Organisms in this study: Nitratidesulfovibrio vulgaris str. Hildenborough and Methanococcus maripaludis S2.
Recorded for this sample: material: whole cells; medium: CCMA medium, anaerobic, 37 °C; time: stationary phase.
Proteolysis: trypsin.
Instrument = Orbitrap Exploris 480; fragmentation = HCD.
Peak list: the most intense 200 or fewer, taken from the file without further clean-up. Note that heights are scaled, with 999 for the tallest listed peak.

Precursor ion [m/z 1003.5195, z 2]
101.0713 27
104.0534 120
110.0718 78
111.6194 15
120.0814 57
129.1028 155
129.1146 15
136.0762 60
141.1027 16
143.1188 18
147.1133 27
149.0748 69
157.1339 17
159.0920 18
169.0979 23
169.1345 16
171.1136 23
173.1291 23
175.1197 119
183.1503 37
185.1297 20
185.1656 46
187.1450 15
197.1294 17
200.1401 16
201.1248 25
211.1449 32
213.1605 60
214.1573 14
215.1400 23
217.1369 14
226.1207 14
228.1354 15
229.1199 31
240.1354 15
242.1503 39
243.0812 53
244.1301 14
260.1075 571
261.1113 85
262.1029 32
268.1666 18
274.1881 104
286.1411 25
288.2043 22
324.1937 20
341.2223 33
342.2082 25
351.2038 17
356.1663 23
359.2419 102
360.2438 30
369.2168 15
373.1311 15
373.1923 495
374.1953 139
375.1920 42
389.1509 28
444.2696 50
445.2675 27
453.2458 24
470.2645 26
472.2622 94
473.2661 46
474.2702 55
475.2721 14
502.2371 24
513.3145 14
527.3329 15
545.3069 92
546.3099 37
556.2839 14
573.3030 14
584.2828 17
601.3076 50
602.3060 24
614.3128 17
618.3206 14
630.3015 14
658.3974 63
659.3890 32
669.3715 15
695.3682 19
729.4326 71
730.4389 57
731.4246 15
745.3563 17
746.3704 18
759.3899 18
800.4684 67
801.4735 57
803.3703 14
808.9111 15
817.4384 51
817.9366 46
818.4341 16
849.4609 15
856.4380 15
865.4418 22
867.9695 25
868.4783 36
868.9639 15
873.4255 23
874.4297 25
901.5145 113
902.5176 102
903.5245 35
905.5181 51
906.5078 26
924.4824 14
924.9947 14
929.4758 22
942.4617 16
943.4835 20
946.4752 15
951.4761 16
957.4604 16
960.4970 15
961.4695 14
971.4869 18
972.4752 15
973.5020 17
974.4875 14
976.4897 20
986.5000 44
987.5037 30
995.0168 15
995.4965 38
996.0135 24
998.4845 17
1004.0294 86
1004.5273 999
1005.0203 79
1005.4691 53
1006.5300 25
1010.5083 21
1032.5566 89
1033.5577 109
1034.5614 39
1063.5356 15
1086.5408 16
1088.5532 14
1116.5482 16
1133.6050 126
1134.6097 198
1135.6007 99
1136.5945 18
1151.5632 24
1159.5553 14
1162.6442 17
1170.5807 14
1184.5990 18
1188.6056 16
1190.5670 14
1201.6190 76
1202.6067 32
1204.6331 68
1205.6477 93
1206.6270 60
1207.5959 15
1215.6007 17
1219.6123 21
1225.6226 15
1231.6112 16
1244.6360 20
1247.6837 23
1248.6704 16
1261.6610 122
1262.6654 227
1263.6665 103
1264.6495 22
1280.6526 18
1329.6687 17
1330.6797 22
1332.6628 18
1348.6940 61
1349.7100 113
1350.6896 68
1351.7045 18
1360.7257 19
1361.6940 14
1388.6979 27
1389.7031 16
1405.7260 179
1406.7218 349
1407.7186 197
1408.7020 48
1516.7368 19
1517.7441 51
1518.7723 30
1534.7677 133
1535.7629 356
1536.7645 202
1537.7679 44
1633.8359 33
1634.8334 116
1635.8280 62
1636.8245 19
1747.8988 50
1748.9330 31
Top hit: MQLVEGSGATMTAALADAIR
Match probability: 90%
Other contenders: n/a
Theoretical neutral mass: 2004.9972 Da
Mass error: +13.6 ppm
Bond coverage: 18 of 19
Residues the ladder does not order: M1-Q2
Identified fragments:
mz,ion
175.12,y1
288.20,y2
359.24,y3
474.27,y4
545.31,y5
658.40,y6
729.43,y7
800.47,y8
901.51,y9
1032.56,y10
1133.61,y11
1204.63,y12
1261.66,y13
1348.69,y14
1405.73,y15
1534.77,y16
1633.84,y17
260.11,b2
373.19,b3
472.26,b4
601.31,b5
745.36,b7
873.43,b9
1244.64,y13-17
1330.68,y14-18
1388.70,y15-17
1516.74,y16-18
1517.74,y16-17
808.91,y17-17^2
865.44,y18-17^2
929.48,y19-17^2
243.08,b2-17
356.17,b3-17
584.28,b5-17
444.27,a4
157.13,internal AL-28
185.13,internal AL
185.17,internal LV-28
201.12,internal VE-28
213.16,internal LV
214.16,internal QL-28
226.12,internal TAA-18
229.12,internal VE
242.15,internal QL
244.13,internal TAA
286.14,internal VEG
341.22,internal QLV
470.26,internal QLVE
101.07,imm. Q
104.05,imm. M
129.11,imm. R
261.11,b2+i
360.24,y3+i
374.20,b3+i
473.27,b4+i
475.27,y4+i
546.31,y5+i
602.31,b5+i
730.44,y7+i
801.47,y8+i
874.43,b9+i
902.52,y9+i
903.52,y9+2i
1033.56,y10+i
1034.56,y10+2i
1389.70,y15-17+i